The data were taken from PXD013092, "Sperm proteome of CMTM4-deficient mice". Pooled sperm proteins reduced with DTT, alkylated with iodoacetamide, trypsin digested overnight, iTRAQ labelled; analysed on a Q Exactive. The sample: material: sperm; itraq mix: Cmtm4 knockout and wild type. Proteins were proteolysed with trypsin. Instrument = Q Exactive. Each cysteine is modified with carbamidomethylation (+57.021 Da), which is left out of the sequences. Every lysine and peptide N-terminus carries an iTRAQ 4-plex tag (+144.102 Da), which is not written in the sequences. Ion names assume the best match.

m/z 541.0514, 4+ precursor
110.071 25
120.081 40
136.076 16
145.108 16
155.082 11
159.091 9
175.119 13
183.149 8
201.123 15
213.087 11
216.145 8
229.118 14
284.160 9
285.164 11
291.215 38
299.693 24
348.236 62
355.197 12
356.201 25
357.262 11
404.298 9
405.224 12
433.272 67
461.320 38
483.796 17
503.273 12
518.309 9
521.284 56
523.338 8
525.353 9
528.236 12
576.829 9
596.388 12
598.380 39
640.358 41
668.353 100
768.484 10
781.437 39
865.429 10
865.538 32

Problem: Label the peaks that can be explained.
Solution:
110.071: immonium H
120.081: immonium F
145.108: whole tag
155.082: int(PG)
201.123: int(VE-CO)
216.145: b1
229.118: int(VE)
291.215: y1
299.693: y4^2+
348.236: y2
405.224: int(PGIH)
433.272: y7^2+
461.320: y3
483.796: y8^2+
503.273: b4-H2O
518.309: int(PGIHI)
521.284: b4
576.829: y10^2+
598.380: y4
640.358: a5
668.353: b5
768.484: y6
781.437: b6
865.538: y7

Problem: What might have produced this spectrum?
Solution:
* AFTGFIVEADTPGIHIGK	0.99